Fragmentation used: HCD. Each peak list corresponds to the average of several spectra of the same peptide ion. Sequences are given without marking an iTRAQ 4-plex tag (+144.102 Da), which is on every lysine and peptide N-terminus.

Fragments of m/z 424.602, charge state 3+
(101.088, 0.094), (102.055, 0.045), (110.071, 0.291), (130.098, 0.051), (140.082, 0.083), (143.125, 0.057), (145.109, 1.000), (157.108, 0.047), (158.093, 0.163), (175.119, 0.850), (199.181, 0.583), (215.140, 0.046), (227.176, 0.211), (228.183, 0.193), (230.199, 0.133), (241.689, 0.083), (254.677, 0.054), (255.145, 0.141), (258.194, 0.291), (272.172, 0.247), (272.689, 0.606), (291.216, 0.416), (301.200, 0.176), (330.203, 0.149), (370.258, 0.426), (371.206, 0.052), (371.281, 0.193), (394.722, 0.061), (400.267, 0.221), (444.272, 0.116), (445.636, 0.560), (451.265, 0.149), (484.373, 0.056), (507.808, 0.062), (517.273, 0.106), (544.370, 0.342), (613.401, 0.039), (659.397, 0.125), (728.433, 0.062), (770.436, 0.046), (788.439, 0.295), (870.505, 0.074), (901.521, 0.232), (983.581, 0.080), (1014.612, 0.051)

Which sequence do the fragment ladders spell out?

The 3+ precursor ion, m/z 424.602, has neutral mass 1270.784 Da.

Reading from the C-terminal end, the y series starts at water plus a proton (19.018):
y1 175.119: +156.101 = R
y2 272.172: +97.053 = P
y3 544.370: +272.198 = K(+144.10)
y4 659.397: +115.027 = D
y5 788.439: +129.042 = E
y6 901.521: +113.082 = L/I
y7 1014.612: +113.091 = L/I
MH+ minus the last y ion: 257.18 = L/I with the terminal +144.10

From a start of one proton (1.007), the b ions read from the N-terminal end:
b1 258.194: +257.187 = L/I with the terminal +144.10
b2 371.281: +113.087 = L/I
b4 613.401: +242.120 = tentatively E + L/I, or N + Q, order unknown
b5 728.433: +115.032 = D
Step from the final b ion to the whole peptide (MH+ - H2O): 525.35 = a stretch that the mass alone does not identify

The spectrum is assigned to LLIEDKPR, calculated mass 1270.785 Da. Note that the steps do not separate L from I.

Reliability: 0.99
Peak identities: 175.119 y1, 272.172 y2, 544.370 y3, 272.689 y3²⁺, 659.397 y4, 330.203 y4²⁺, 788.439 y5, 394.722 y5²⁺, 901.521 y6, 451.265 y6²⁺, 1014.612 y7, 507.808 y7²⁺, 258.194 b1, 371.281 b2, 613.401 b4, 728.433 b5, 157.108 y1-H2O, 158.093 y1-NH3, 255.145 y2-NH3, 770.436 y5-H2O, 230.199 a1, 199.181 LI-CO internal, 227.176 LI internal, 370.258 KP internal, 517.273 EDK internal, 102.055 immonium E, 145.109 intact tag